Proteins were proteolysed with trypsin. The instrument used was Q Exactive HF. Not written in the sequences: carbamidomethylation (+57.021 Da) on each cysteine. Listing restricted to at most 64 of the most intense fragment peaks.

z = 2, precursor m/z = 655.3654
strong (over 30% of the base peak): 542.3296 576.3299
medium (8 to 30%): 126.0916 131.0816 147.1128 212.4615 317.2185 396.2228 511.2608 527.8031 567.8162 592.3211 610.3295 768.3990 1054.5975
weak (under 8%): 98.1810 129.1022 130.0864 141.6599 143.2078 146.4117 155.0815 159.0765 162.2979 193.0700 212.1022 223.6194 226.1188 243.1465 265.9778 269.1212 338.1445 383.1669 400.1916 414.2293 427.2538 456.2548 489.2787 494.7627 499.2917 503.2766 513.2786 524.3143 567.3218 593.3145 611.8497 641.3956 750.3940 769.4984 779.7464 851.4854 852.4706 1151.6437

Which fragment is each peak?
y1 (147.11), y2 (317.22), y4 (542.33), y5 (641.40), y6 (769.50), y9^2 (499.29), y10 (1054.60), y10^2 (527.80), y11 (1151.64), y11^2 (576.33), y12^2 (611.85), b2 (159.08), b9 (768.40), y1-18 (129.10), y1-17 (130.09), y11-17^2 (567.82), b9-18 (750.39), a2 (131.08), internal PG (155.08), internal PGG (212.10), internal PQ (226.12), internal NK (243.15), internal PGGGN (383.17), internal PQK[Acetyl] (396.22), internal PGGGNK (511.26), immonium K(ac)-17 (126.09)

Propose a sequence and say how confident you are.
SAPGGGNKVPQK[Acetyl]K, probability 0.99

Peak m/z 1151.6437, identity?
The peak at m/z 1151.6437 comes from y11, that is, the last 11 residues (PGGGNKVPQKK), charge 1+.

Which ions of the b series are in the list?
b2 and b9.

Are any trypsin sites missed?
No cut occurred after K8, so the count is 1.

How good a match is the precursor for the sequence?
The error is +1.0 ppm, given a calculated m/z of 655.3648.